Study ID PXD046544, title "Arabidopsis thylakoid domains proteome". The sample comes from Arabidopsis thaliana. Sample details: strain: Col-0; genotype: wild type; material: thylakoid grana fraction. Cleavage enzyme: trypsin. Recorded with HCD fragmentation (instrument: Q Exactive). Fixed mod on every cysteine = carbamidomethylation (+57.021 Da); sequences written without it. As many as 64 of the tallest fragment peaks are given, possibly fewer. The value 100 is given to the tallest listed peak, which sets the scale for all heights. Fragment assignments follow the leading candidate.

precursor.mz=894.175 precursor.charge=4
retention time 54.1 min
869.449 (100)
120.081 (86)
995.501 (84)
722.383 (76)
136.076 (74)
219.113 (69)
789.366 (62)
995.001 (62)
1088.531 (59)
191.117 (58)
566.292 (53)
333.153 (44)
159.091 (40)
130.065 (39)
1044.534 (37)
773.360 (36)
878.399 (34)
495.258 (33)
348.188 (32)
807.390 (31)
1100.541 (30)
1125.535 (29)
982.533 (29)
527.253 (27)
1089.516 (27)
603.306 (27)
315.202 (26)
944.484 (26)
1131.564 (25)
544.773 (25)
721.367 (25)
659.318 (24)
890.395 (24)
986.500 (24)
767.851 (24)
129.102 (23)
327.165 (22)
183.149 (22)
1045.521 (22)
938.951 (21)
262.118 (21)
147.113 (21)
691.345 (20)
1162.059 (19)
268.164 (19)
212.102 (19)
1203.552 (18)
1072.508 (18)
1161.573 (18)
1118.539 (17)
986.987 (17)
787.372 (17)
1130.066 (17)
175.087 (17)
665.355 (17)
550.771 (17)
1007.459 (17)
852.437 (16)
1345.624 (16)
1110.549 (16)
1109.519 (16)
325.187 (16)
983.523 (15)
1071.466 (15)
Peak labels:
m/z 147.113: y1
m/z 348.188: y3
m/z 495.258: y4
m/z 566.292: y5
m/z 665.355: y6
m/z 722.383: y7
m/z 869.449: y8
m/z 982.533: y9
m/z 944.484: y16²⁺
m/z 995.001: y17²⁺
m/z 1044.534: y18²⁺
m/z 1161.573: y20²⁺
m/z 219.113: b2
m/z 333.153: b3
m/z 659.318: b6
m/z 129.102: y1-H2O
m/z 691.345: y12-H2O²⁺
m/z 986.500: y17-NH3²⁺
m/z 1071.466: b10-H2O
m/z 191.117: a2
m/z 212.102: int(NP)
m/z 262.118: int(FN)
m/z 327.165: int(PTQ)
m/z 120.081: immonium F
m/z 136.076: immonium Y
m/z 159.091: immonium W
m/z 995.501: y17²⁺ iso1
Possible sequences: {"AFNPTQAEETYSM(ox)VTANRFW(ox)SQIFGVAFSNK": 0.65, "something unlisted": 0.35}
Observed mass: 3572.671 Da